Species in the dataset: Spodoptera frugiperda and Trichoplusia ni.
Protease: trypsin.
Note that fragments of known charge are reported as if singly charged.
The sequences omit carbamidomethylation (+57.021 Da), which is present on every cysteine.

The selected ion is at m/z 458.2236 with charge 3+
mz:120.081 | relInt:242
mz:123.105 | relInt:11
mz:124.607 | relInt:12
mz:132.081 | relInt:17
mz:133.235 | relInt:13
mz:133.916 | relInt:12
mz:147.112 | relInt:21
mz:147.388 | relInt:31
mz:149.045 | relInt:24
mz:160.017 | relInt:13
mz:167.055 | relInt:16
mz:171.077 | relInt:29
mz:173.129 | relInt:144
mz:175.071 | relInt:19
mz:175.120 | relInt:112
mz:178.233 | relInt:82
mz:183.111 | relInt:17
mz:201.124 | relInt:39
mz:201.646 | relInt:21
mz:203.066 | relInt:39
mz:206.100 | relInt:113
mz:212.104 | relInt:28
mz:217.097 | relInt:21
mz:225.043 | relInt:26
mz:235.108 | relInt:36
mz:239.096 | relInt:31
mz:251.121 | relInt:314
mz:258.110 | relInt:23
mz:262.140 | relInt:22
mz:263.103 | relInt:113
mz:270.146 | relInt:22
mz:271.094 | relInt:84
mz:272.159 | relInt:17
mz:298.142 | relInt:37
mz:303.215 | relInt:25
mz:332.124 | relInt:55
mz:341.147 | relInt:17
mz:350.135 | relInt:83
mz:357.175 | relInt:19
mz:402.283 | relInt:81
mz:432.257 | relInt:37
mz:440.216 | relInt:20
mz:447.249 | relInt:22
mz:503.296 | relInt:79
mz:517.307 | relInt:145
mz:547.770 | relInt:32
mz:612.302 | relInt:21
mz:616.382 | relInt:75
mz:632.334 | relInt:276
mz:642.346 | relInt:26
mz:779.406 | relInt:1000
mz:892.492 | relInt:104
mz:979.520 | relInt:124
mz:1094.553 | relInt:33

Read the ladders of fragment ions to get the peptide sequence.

The uncharged mass of the precursor at m/z 458.2236 (3+) is 1371.649 Da.

Beginning at water plus a proton (19.018), read the y ions from the C-terminus:
y1 175.120: +156.102 = R
y2 303.215: +128.095 = K
y3 402.283: +99.068 = V
y4 517.307: +115.024 = D
y5 632.334: +115.027 = D
y6 779.406: +147.072 = F
y7 892.492: +113.086 = L/I
y8 979.520: +87.028 = S
y9 1094.553: +115.033 = D
Gap from the last y ion to MH+: 278.10 = perhaps D + Y, or F + M (order unknown)

Result: [278.10 Da]DSLFDDVKR, incomplete where a mass is shown. Mass does not tell L from I, so L stands for either.

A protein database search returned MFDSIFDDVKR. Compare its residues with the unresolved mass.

The gap of 278.10 is MF, calculated 278.109.
Total: 1371.649 Da calculated, 1371.649 Da from the precursor.

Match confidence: 99%
Identified fragments: imm. F 120.081, internal SI-28 173.129, internal DS-28 175.071, y(1) 175.120, internal SI-18 183.111, internal SI 201.124, y(3)^2 201.646, internal DS 203.066, internal FD-28 235.108, a(2) 251.121, internal FD 263.103, y(2) 303.215, internal FDS-18 332.124, internal FDS 350.135, y(3) 402.283, y(4) 517.307, y(9)^2 547.770, y(10)-18^2 612.302, y(5) 632.334, y(6) 779.406, y(7) 892.492, y(8) 979.520, y(9) 1094.553